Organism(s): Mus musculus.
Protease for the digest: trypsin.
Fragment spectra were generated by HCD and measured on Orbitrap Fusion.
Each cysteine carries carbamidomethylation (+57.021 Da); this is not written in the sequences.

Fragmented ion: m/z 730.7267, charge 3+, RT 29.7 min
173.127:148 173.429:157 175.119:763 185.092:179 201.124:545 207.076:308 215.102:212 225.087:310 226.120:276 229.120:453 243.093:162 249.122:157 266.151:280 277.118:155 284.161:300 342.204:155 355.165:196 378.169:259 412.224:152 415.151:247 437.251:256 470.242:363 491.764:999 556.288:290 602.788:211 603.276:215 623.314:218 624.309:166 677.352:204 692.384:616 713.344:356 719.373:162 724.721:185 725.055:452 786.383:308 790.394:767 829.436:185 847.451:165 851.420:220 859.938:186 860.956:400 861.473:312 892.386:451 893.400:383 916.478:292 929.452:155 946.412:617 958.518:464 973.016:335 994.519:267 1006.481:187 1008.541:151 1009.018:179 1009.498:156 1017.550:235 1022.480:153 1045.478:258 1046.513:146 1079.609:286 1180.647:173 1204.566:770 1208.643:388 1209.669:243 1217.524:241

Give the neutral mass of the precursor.
2189.158 Da [(m/z − 1.00728) × 3].

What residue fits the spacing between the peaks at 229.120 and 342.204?
The two peaks differ by 113.084; this matches leucine or isoleucine (L/I), residue mass 113.084.

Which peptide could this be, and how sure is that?
DILLRPELEELRNEHSAR - high, 99%

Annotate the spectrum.
m/z 175.119: y1
m/z 201.124: a2
m/z 229.120: b2
m/z 342.204: b3
m/z 470.242: y4
m/z 491.764: y8(2+)
m/z 556.288: y9(2+)
m/z 677.352: y11(2+)
m/z 692.384: y17(3+)
m/z 713.344: y6
m/z 724.721: precursor-18(3+)
m/z 725.055: precursor-17(3+)
m/z 790.394: y13(2+)
m/z 851.420: y7-18
m/z 859.938: y14-17(2+)
m/z 860.956: b14(2+)
m/z 916.478: y15-17(2+)
m/z 973.016: b16(2+)
m/z 1008.541: b17(2+)
m/z 1079.609: b9
m/z 1208.643: b10